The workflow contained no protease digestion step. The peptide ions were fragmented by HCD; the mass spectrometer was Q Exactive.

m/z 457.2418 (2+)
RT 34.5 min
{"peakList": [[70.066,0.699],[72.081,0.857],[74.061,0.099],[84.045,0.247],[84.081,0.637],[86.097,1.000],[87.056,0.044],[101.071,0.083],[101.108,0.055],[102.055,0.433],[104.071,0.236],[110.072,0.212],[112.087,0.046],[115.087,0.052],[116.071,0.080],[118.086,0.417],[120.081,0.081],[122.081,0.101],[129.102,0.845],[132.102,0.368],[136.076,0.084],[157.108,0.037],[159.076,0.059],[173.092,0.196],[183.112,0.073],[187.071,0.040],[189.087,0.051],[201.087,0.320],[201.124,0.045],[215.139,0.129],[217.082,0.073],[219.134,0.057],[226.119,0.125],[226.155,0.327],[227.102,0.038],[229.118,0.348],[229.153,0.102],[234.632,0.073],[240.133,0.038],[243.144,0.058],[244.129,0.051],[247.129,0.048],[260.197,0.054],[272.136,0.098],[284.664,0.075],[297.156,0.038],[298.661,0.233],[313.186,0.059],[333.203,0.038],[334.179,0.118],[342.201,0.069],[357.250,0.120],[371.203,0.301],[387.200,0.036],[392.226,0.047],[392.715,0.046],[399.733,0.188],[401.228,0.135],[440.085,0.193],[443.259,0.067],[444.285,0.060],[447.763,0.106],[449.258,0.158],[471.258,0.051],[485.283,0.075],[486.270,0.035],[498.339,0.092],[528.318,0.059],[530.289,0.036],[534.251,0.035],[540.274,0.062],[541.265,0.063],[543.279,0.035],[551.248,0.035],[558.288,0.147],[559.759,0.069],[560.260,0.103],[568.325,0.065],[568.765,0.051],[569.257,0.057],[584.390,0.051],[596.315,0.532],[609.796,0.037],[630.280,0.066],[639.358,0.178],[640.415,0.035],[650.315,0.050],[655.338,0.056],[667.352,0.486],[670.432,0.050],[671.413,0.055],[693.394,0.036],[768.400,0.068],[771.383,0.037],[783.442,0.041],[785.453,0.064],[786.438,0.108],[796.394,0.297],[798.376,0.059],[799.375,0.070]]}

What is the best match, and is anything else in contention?
RDVPQAEV (prob. 99%)

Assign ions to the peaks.
72.08 immonium V
70.07 immonium P
596.32 b5
667.35 b6
102.06 immonium E
118.09 y1
229.12 y2-18
371.20 b3
796.39 b7
84.05 immonium E-18
298.66 b5^2+
639.36 a6
226.12 b4-17^2+
334.18 b6^2+
272.14 b2
101.07 immonium Q
234.63 b4^2+
768.40 a7
247.13 y2
112.09 immonium R-17
297.16 int(PQA)
543.28 y5
Likely interfering peptide: KDNISPKL [z=2] - y1 132.10, b2 244.13, y2 260.20, y3 357.25, y4 444.29, b4 471.26, b5 558.29, b6 655.34, y6 671.41, y7 786.44